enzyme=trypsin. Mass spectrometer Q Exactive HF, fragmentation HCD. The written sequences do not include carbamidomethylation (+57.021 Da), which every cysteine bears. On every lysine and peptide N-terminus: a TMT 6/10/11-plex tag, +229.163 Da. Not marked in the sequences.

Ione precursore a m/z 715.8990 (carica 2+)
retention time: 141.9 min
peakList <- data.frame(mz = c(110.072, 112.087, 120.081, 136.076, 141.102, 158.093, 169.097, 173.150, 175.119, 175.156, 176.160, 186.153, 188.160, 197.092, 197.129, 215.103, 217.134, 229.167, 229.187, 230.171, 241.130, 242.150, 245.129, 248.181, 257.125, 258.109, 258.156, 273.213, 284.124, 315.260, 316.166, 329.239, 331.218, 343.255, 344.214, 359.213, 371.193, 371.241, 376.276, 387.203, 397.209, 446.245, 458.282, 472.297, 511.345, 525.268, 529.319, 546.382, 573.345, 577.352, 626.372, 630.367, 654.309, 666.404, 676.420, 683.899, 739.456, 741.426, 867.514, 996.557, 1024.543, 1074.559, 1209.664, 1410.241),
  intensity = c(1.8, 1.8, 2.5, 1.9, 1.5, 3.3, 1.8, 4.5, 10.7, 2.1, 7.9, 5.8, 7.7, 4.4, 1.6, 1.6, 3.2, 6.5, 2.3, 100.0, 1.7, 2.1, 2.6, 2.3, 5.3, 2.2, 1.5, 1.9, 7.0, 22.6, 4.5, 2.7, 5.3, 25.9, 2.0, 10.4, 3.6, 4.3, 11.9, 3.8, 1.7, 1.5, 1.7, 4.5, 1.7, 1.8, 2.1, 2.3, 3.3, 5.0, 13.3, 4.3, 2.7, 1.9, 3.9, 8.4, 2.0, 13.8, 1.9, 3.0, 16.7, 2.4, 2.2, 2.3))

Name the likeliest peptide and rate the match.
LPADLQEIM[+15.9949]R
Confidence: near certain

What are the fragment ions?
y1 (175.119), b1 (343.255), b3 (511.345), b4 (626.372), b5 (739.456), b6 (867.514), b7 (996.557), y1-NH3 (158.093), y2-CH4SO (258.156), y3-CH4SO (371.241), y6-CH4SO (741.426), y9-CH4SO (1024.543), a1 (315.260), p-CH4SO^2 (683.899), internal PAD (284.124), internal LQE (371.193), internal PADL (397.209), internal PADLQ (525.268), internal PADLQE (654.309), imm(R-NH3) (112.087), tag ion (230.171)

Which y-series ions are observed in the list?
y1.